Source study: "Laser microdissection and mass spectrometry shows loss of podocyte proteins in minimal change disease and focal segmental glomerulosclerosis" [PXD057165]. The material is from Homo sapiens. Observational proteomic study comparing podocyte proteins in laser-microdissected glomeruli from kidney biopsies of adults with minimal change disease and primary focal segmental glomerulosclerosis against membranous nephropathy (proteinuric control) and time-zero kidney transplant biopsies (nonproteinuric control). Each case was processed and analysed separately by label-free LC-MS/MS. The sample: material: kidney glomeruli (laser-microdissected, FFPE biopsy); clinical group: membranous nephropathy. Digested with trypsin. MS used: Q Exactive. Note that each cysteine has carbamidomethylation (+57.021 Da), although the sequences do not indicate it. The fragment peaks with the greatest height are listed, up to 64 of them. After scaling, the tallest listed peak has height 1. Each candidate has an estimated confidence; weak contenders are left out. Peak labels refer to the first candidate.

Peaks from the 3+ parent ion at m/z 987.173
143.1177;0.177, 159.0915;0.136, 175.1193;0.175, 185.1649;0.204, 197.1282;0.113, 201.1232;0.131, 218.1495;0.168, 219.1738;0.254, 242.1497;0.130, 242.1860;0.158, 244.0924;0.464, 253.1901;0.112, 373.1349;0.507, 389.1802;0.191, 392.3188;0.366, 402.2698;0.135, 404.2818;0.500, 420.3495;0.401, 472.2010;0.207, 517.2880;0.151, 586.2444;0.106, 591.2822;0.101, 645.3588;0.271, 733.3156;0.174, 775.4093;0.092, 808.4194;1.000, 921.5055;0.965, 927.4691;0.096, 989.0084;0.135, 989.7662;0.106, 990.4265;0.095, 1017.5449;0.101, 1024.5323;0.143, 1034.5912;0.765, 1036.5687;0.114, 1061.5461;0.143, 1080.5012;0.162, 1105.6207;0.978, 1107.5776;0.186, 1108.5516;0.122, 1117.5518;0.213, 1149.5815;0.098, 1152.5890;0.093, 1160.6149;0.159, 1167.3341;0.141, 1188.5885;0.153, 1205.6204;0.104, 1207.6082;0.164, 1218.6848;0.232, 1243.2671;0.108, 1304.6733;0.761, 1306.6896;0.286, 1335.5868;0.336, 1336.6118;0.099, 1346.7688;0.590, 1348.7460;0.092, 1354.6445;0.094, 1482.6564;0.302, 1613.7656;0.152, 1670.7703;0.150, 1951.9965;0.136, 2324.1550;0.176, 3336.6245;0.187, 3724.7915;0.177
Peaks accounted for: y2-NH3 201.1232, y2 218.1495, int. LGA 242.1497, b2 244.0924, b3 373.1349, y4 402.2698, b4 472.2010, b5 586.2444, y6 645.3588, b6 733.3156, y7 808.4194, y8 921.5055, b8 990.4265, y9-NH3 1017.5449, y9 1034.5912, y10 1105.6207, b11-H2O 1335.5868, y13 1346.7688, b12-H2O 1482.6564, b13 1613.7656, b14 1670.7703
Possible sequences:
1. DQEVNFQEYVTFLGALALIYNEALK[+14.0157]G	90%
Modifications: methylation on K25 | Formula: C137H207N31O42 | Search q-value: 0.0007 | Protein: Protein S100-A6 (S100A6, P06703) | Residues: 65-90 | Taxon: Homo sapiens | Order not shown by the fragments: D1-Q2, Q7-E8, Y9-L13, A15-L16, N21-E22, A23-L24, K25-G26